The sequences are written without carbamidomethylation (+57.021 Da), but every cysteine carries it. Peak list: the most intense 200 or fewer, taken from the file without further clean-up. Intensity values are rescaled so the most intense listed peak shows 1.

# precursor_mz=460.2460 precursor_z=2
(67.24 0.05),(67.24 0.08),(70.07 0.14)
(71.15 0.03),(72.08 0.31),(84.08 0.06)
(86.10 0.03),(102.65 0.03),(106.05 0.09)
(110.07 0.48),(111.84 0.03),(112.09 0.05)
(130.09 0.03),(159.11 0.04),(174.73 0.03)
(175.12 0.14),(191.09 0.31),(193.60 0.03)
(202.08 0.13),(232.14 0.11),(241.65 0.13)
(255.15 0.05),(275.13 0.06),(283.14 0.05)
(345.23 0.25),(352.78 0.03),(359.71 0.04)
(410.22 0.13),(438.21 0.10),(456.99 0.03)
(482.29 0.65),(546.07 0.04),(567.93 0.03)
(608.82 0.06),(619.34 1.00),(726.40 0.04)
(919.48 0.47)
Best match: GGSVHHLGR, probability 99%
Molecular formula: C38H62N16O11; Mass error: -1.0 ppm; Backbone bonds with an ion: 6 of 8; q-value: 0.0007; Observed mass: 918.477 Da
Assigned peaks:
ion	m/z
immonium V	72.08
immonium L/I	86.10
immonium H	110.07
immonium R-NH3	112.09
y1	175.12
b3	202.08
y2	232.14
y4++	241.65
int. HH	275.13
b4-H2O	283.14
y3	345.23
y6++	359.71
a5	410.22
b5	438.21
y4	482.29
y5	619.34
p	919.48

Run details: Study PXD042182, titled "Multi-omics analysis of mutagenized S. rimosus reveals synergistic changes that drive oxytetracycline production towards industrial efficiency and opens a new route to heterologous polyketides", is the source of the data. The sample derives from Streptomyces rimosus subsp. rimosus. Sample conditions: material: cells. The protease here was trypsin. Analysis was carried out on Q Exactive HF. Multiply charged fragments may be listed at their singly charged m/z, since the data were charge-deconvoluted.